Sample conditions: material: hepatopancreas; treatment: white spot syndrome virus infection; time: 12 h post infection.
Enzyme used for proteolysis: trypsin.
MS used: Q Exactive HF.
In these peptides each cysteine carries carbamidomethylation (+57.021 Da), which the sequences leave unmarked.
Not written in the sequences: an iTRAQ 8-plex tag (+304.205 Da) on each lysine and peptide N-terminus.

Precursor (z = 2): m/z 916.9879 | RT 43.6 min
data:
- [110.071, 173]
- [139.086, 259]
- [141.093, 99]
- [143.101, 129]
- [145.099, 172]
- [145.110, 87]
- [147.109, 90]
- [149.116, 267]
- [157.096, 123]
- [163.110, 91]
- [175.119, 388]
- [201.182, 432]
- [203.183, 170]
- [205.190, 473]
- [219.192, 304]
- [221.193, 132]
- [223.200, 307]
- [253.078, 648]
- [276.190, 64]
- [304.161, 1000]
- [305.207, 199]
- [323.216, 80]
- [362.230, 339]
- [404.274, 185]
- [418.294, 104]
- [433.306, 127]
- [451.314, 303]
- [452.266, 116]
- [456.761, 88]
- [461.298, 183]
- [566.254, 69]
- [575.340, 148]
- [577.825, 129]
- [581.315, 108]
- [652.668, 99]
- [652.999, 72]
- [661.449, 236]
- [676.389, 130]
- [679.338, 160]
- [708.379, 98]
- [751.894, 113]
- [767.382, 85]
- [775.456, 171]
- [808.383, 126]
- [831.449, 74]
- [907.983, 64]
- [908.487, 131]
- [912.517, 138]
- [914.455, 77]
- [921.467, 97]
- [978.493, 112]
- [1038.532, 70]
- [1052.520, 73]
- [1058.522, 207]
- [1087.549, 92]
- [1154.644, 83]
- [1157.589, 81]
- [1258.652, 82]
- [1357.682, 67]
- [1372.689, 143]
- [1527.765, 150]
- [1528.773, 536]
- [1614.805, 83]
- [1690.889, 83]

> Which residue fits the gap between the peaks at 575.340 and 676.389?
With a residue mass of 101.048, threonine (T) matches the gap of 101.049.

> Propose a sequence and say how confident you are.
GVNTVHLEIFDER 99%

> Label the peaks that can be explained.
y2 304.161
y1 175.119
b1 362.230
y8 1058.522
b2 461.298
imm H 110.071
b5 775.456
y5 679.338
b3 575.340
y11 1372.689
b6 912.517
p-NH3^2 908.487
b4 676.389
b8^2 577.825
a2 433.306
y6 808.383
y7 921.467
b6^2 456.761
b8 1154.644
y10 1258.652
y9 1157.589
y4 566.254
p-H2O^2 907.983

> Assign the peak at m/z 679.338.
The peak at m/z 679.338 is assigned to y5, which represents the last 5 residues (IFDER), charge 1+.